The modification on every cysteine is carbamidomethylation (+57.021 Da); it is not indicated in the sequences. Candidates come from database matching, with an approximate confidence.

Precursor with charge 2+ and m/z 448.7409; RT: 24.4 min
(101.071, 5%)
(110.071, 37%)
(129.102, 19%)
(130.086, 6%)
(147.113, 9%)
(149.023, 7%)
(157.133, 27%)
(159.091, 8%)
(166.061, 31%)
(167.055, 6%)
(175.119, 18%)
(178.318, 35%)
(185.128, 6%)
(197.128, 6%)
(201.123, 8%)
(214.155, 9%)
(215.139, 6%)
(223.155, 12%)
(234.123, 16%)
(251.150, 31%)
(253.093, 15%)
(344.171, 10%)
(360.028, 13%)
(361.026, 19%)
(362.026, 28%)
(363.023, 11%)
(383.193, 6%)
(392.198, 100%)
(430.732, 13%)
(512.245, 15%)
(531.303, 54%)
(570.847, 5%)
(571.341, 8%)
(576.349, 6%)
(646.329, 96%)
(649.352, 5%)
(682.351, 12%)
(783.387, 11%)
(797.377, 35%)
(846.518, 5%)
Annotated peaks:
- y1 +R, 175.119
- y4 +GLW, 531.303
- y5 +D, 646.329
- y6 +H, 783.387
- y6 2+, 392.198
- b2 +IH, 251.150
- y2-NH3, 344.171
- y6-H2O 2+, 383.193
- a2, 223.155
- HD internal, 253.093
- imm. H, 110.071
- imm. W, 159.091
Peptide: IHDGLWR
Certainty: 99%
PTMs: none
Formula: C41H61N13O10
Calculated monoisotopic mass: 895.4664 Da
Precursor mass error: +0.9 ppm
Matched intensity: 52%

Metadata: Conditions of this sample: organism: Homo sapiens; method: Orbitrap Fusion Lumos, trypsin digest, EThcD. The peptides result from digestion with trypsin. The fragments were produced by HCD.